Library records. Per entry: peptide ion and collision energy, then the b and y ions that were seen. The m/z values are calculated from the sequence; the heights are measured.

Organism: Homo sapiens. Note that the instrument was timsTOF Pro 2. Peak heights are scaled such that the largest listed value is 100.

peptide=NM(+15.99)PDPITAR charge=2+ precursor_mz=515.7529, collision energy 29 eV
557.3406 100 y(5)
769.4203 78 y(7)
262.0856 15 b(2)
672.3675 13 y(6)
246.1561 13 y(2)
460.2878 12 y(4)
347.2037 12 y(3)
474.1653 7 b(4)

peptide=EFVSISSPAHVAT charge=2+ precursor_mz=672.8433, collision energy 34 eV
769.3839 100 y(8)
376.1867 69 b(3)
277.1183 57 b(2)
682.3519 55 y(7)
595.3198 54 y(6)
463.2187 49 b(4)
498.2671 34 y(5)
427.2299 20 y(4)
969.5000 19 y(10)
1068.5684 17 y(11)
576.3028 16 b(5)
663.3348 16 b(6)
882.4680 7 y(9)

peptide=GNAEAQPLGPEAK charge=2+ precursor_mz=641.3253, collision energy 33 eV
711.4036 100 y(7)
501.2668 24 y(5)
839.4622 23 y(8)
243.1088 19 b(3)
443.1885 17 b(5)
910.4993 17 y(9)
218.1499 13 y(2)
614.3508 12 y(6)
838.4053 10 b(9)
1039.5419 10 y(10)
372.1514 9 b(4)
571.2471 9 b(6)
668.2998 9 b(7)
444.2453 8 y(4)
1110.5790 3 y(11)

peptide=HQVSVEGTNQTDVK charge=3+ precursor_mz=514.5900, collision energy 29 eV
551.2936 100 b(5)
246.1812 89 y(2)
462.2558 87 y(4)
704.3574 85 y(6)
862.4265 75 y(8)
591.2809 73 b(11)(2+)
352.6823 69 y(6)(2+)
365.1932 69 b(3)
266.1248 51 b(2)
680.3362 49 b(6)
452.2252 42 b(4)
737.3577 42 b(7)
805.4050 42 y(7)

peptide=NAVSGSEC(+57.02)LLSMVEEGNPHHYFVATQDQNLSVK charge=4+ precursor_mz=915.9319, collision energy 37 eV
333.2133 100 y(3)
918.3986 93 b(9)
552.2882 91 y(10)(2+)
285.1557 86 b(3)
1157.0483 84 y(20)(2+)
372.1878 74 b(4)
1206.5825 68 y(21)(2+)
516.2413 63 b(6)
1103.5691 56 y(10)
688.3988 51 y(6)
931.4843 47 y(8)
601.8224 42 y(11)(2+)
1031.4827 40 b(10)
803.4258 25 y(7)

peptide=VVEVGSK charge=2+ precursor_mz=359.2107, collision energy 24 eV
519.2773 100 y(5)
390.2347 49 y(4)
291.1663 45 y(3)
618.3457 35 y(6)
234.1448 12 y(2)
199.1441 7 b(2)
328.1867 6 b(3)